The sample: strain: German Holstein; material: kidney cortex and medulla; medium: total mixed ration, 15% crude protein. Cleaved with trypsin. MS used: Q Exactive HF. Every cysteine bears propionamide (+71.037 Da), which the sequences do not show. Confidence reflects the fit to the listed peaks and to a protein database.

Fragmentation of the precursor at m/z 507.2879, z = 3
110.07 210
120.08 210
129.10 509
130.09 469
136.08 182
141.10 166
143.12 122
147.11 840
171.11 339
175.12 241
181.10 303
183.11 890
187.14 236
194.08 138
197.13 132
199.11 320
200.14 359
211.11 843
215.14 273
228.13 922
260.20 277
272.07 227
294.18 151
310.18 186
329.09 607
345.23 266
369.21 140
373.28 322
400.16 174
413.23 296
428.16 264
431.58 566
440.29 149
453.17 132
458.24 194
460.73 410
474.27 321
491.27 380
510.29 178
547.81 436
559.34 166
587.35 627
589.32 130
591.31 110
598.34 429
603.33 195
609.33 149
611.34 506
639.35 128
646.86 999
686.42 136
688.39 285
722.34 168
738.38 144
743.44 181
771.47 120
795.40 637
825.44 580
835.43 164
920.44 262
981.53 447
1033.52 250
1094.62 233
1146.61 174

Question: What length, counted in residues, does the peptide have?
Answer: It contains 14 residues.

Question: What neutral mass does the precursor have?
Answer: 1518.842 Da; that is (m/z − 1.00728) times 3.

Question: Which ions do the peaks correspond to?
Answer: 147.11 is y1, 260.20 is y2, 373.28 is y3, 187.14 is y3++, 559.34 is y5, 688.39 is y6, 825.44 is y7, 413.23 is y7++, 981.53 is y9, 491.27 is y9++, 1094.62 is y10, 547.81 is y10++, 598.34 is y11++, 646.86 is y12++, 431.58 is y12+++, 228.13 is b2, 129.10 is y1-H2O, 130.09 is y1-NH3, 589.32 is y11-H2O++, 211.11 is b2-NH3, 200.14 is a2, 143.12 is internal LG-CO, 171.11 is internal LG, 181.10 is internal PT-H2O, 197.13 is internal TL-H2O, 199.11 is internal PT, 215.14 is internal TL, 369.21 is internal PTLG, 453.17 is internal HEAD, 110.07 is immonium H

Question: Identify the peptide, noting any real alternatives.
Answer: {"LNPTLGVHEADLLK": "firm"}